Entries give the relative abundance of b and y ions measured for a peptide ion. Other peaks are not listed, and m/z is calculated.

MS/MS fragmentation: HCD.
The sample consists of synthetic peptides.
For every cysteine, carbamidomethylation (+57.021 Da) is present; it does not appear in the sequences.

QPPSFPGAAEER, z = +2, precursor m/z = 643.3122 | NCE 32
[1060.51,535] = y10
[963.45,87] = y9
[876.42,45] = y8
[729.35,999] = y7
[632.30,94] = y6
[579.28,102] = y11^2
[575.28,29] = y5
[557.27,13] = b5
[530.76,14] = y10^2
[504.24,51] = y4
[438.71,4] = y8^2
[433.20,44] = y3
[410.20,49] = b4
[365.18,105] = y7^2
[323.17,37] = b3
[316.65,10] = y6^2
[304.16,173] = y2
[226.12,46] = b2
[175.12,337] = y1

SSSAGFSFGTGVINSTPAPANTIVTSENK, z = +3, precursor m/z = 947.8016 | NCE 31
[1341.70,459] = y13
[1312.62,14] = b14
[1198.57,28] = b13
[1173.61,344] = y11
[1076.56,62] = y10
[1007.53,50] = y20^2
[1005.52,208] = y9
[986.42,7] = b11
[828.35,17] = b9
[790.43,270] = y7
[771.33,45] = b8
[677.35,542] = y6
[671.35,130] = y13^2
[624.26,126] = b7
[587.31,508] = y11^2
[578.28,166] = y5
[537.23,79] = b6
[503.26,167] = y9^2
[477.23,188] = y4
[446.24,19] = y8^2
[390.16,110] = b5
[333.14,42] = b4
[261.16,115] = y2
[175.07,97] = b2
[147.11,999] = y1

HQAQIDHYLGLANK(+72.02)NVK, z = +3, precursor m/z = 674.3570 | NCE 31
[1461.72,2] = b13
[1443.76,6] = y12
[1347.68,1] = b12
[1328.73,2] = y11
[1276.64,10] = b11
[1191.67,85] = y10
[1163.56,8] = b10
[1106.54,999] = b9
[1028.61,267] = y9
[993.45,422] = b8
[942.50,40] = y16^2
[937.98,13] = b16^2
[915.53,413] = y8
[888.44,15] = b15^2
[878.47,94] = y15^2
[858.50,52] = y7
[842.95,37] = y14^2
[830.39,156] = b7
[778.93,3] = y13^2
[745.42,192] = y6
[722.38,3] = y12^2
[693.33,281] = b6
[664.87,46] = y11^2
[638.83,82] = b11^2
[582.28,174] = b10^2
[578.30,44] = b5
[560.34,82] = y4
[553.77,76] = b9^2
[514.81,3] = y9^2
[497.23,333] = b8^2
[465.22,77] = b4
[415.70,763] = b7^2
[360.22,68] = y3
[337.16,38] = b3
[266.12,282] = b2
[246.18,82] = y2
[233.11,14] = b4^2
[169.08,11] = b3^2
[147.11,285] = y1

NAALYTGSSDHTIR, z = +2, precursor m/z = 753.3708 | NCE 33
[1320.65,148] = y12
[1249.62,383] = y11
[1136.53,999] = y10
[973.47,809] = y9
[872.42,523] = y8
[815.40,115] = y7
[728.37,81] = y6
[660.83,47] = y12^2
[641.34,35] = y5
[634.32,19] = b6
[625.31,34] = y11^2
[568.77,79] = y10^2
[533.27,35] = b5
[526.31,420] = y4
[487.24,54] = y9^2
[436.71,19] = y8^2
[389.25,51] = y3
[370.21,209] = b4
[288.20,23] = y2
[257.12,910] = b3
[186.09,631] = b2
[175.12,127] = y1

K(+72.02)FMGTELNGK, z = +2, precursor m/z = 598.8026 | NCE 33
[996.48,76] = y9
[993.47,88] = b8
[879.43,414] = b7
[849.41,510] = y8
[766.34,980] = b6
[718.37,426] = y7
[560.30,60] = y5
[536.25,191] = b4
[497.24,87] = b8^2
[479.23,189] = b3
[431.26,217] = y4
[425.21,90] = y8^2
[348.19,450] = b2
[318.18,410] = y3
[204.13,244] = y2
[147.11,999] = y1

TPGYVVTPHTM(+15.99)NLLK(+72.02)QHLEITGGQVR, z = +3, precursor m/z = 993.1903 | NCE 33
[1777.99,120] = y15
[1550.86,188] = y13
[1438.76,267] = y25^2
[1437.78,502] = y12
[1280.19,112] = y22^2
[1237.66,561] = y11
[1230.66,182] = y21^2
[1181.12,380] = y20^2
[1181.12,380] = b20^2
[1130.60,999] = y19^2
[1109.61,864] = y10
[1082.07,213] = y18^2
[1013.54,140] = y17^2
[972.55,895] = y9
[889.50,118] = y15^2
[859.46,928] = y8
[832.48,92] = y14^2
[730.42,406] = y7
[719.39,97] = y12^2
[718.38,164] = b7
[617.34,700] = y6
[617.33,700] = b6
[555.31,107] = y10^2
[518.26,409] = b5
[516.29,269] = y5
[419.19,530] = b4
[274.19,67] = y2
[256.13,352] = b3
[199.11,218] = b2
[175.12,437] = y1

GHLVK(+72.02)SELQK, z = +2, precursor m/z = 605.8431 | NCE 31
[1064.57,8] = b9
[1016.60,306] = y8
[936.51,37] = b8
[903.51,221] = y7
[823.43,67] = b7
[804.45,179] = y6
[607.36,164] = b5
[604.33,95] = y5
[517.30,47] = y4
[412.22,41] = b7^2
[407.24,117] = b4
[402.73,25] = y6^2
[388.26,86] = y3
[347.70,14] = b6^2
[308.17,441] = b3
[275.17,25] = y2
[195.09,999] = b2
[147.11,349] = y1

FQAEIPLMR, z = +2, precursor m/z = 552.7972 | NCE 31
[957.52,53] = y8
[829.46,999] = y7
[799.43,6] = b7
[758.42,239] = y6
[629.38,255] = y5
[589.30,20] = b5
[516.30,546] = y4
[479.26,13] = y8^2
[476.21,123] = b4
[419.24,57] = y3
[415.23,21] = y7^2
[347.17,98] = b3
[306.16,54] = y2
[276.13,473] = b2
[258.65,59] = y4^2
[175.12,385] = y1